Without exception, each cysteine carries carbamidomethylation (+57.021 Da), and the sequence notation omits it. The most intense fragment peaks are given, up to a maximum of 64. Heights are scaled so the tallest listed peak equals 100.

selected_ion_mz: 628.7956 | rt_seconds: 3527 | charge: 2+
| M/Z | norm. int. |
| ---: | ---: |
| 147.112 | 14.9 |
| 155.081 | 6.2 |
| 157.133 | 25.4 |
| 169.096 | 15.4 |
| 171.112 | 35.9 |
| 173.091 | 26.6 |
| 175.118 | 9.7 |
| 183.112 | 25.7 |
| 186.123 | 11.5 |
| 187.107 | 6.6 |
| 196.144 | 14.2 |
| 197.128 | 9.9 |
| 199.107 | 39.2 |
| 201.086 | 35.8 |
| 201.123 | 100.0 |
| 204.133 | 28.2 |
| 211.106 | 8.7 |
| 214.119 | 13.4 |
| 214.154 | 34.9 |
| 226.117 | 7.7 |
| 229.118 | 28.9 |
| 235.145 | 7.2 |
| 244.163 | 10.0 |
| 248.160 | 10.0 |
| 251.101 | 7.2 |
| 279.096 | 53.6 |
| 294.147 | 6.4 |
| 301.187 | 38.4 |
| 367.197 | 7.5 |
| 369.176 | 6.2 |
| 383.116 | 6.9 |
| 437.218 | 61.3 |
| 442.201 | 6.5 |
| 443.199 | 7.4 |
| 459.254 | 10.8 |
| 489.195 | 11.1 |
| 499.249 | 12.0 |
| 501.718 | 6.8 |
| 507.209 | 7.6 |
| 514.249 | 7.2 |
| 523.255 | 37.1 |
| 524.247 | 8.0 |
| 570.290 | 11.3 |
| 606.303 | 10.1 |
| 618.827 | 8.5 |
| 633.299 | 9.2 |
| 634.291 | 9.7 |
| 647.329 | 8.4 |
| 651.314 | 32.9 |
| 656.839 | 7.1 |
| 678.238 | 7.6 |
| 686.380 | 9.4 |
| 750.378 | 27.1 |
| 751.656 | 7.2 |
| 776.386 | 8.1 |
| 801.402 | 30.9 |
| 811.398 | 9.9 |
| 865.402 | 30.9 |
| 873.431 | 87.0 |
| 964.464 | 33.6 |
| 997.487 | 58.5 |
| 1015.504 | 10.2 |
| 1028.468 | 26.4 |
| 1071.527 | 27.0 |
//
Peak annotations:
  147.112 y(1)
  201.123 a(2)
  211.106 b(2)-H2O
  229.118 b(2)
  294.147 y(2)
  301.187 y(3)-CH4SO
  459.254 y(5)-CH4SO
  489.195 b(4)-H2O
  507.209 b(4)
  523.255 y(5)
  633.299 y(6)-H2O
  634.291 y(6)-NH3
  651.314 y(6)
  686.380 y(7)-CH4SO
  750.378 y(7)
  801.402 y(8)-CH4SO
  865.402 y(8)
  964.464 y(9)-CH4SO
  1028.468 y(9)
Top hit: EVYDVQSAAM(ox)K
Match confidence: 0.99
Close rivals: none
Modified residues: oxidation on M10 | Formula: C53H85N13O20S | Intensity explained: 36% | Species: Bdellovibrio bacteriovorus | Measured neutral mass: 1255.577 Da | Stretches of unproven order: E1-V2, S7-A9

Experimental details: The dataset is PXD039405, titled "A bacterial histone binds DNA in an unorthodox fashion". Conditions of this sample: organism: Bdellovibrio bacteriovorus; material: cells; extract: whole cell extract; method: Q Exactive, HCD, 120 min gradient. Enzymatic digestion was performed using trypsin. Spectra were acquired by HCD fragmentation.